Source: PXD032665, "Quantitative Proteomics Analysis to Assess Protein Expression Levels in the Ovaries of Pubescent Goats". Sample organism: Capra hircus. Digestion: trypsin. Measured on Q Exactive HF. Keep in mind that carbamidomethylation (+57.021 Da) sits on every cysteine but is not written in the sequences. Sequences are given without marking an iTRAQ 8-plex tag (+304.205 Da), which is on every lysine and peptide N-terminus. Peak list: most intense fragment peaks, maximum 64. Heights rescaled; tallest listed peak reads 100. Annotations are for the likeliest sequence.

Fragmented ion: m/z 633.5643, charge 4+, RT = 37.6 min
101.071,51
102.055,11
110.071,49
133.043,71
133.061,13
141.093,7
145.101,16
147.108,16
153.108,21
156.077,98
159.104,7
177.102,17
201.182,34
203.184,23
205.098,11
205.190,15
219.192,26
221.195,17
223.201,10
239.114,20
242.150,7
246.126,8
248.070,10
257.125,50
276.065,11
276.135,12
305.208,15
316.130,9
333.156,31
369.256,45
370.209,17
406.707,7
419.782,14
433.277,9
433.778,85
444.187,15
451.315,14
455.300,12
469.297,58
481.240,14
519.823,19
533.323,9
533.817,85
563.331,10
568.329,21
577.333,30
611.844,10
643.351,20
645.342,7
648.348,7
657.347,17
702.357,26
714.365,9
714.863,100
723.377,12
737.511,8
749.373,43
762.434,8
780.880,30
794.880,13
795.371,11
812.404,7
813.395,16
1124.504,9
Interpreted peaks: 156.077 y_1, 257.125 y_2, 370.209 y_3, 645.342 y_5, 702.357 y_6, 737.511 b_1, 369.256 b_1++, 433.778 b_2++, 469.297 b_3++, 533.817 b_4++, 577.333 b_5++, 657.347 b_6++, 714.863 b_7++, 794.880 b_8++, 239.114 y_2-H2O, 481.240 y_4-NH3, 812.404 y_7-H2O, 813.395 y_7-NH3, 406.707 y_7-H2O++, 568.329 b_5-H2O++, 648.348 b_6-H2O++, 177.102 internal GF-CO, 205.098 internal GF, 242.150 internal LQ, 248.070 internal SC, 276.065 internal CD, 276.135 internal FQ, 333.156 internal QGF, 101.071 immonium Q, 102.055 immonium E, 110.071 immonium H, 133.043 immonium C(cam)
Interpretation: KEAESCDCLQGFQLTH, probability 99%
Formula: C93[13C]14H171N29[15N]2O35S2; Monoisotopic mass: 2530.2406 Da; Mass error: -4.9 ppm; Explained intensity: 67%; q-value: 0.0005; Observed mass: 2530.228 Da